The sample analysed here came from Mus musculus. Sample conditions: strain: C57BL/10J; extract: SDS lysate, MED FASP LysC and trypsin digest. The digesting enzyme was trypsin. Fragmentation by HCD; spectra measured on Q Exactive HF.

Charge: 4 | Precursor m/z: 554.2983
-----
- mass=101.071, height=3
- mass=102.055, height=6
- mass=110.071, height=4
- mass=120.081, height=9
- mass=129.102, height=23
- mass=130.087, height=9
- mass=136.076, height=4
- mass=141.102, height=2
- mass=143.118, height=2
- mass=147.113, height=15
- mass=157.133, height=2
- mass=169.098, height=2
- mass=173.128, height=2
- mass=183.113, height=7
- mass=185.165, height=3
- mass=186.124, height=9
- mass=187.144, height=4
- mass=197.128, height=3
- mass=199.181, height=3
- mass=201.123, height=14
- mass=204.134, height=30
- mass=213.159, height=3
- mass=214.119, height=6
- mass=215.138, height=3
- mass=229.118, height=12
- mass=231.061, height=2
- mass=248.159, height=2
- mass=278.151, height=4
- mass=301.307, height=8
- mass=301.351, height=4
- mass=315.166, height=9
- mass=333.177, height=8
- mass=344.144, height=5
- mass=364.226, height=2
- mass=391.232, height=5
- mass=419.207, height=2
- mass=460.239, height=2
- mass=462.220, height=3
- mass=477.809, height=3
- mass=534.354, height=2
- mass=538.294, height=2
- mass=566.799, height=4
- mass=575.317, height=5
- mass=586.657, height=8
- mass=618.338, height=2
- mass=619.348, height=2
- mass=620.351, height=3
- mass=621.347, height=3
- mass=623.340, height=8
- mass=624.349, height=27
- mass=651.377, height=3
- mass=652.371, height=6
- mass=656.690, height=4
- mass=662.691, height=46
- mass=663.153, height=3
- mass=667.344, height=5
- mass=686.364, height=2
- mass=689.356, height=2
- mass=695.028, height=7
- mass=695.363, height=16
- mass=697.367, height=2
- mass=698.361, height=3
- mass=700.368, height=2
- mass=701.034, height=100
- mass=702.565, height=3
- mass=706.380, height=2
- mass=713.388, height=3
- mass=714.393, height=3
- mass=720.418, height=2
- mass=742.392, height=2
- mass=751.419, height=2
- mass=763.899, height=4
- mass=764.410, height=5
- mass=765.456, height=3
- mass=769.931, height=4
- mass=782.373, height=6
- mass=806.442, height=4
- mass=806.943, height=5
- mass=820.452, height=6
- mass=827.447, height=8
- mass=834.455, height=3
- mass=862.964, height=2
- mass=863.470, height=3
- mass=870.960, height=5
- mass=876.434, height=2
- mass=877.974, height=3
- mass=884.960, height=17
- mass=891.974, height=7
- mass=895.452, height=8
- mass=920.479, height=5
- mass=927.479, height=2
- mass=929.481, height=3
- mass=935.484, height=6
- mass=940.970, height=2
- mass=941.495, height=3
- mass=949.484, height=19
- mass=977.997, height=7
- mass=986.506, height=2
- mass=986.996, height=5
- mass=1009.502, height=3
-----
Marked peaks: y1+ (147.11), y2+ (204.13), y3+ (333.18), y4+ (462.22), y10++ (566.80), y11++ (623.34), y15+++ (586.66), y16+++ (624.35), y17+++ (662.69), y18+++ (701.03), b2+ (229.12), b3+ (344.14), b14++ (820.45), b16++ (941.50), y1-H2O+ (129.10), y1-NH3+ (130.09), y2-H2O+ (186.12), y3-H2O+ (315.17), y14-NH3++ (806.44), y15-NH3++ (870.96), a2+ (201.12), internal VL-CO (185.17), internal TL-CO (187.14), internal TL-H2O (197.13), internal VL (213.16), internal VN (214.12), internal TL (215.14), internal DD (231.06), immonium Q (101.07), immonium E (102.06), y14-NH3++ iso1 (806.94)
Peptide matches:
#1 IDDLERQVLSRVNTLEEGK (99%)
Monoisotopic mass: 2213.1652 Da
Precursor error: -0.5 ppm
Matched intensity: 57%
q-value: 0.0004
Protein match: Neuronal pentraxin-1 (Nptx1, Q62443)
Protein's organism: Mus musculus
Order taken from the database: E5-V8, S10-T14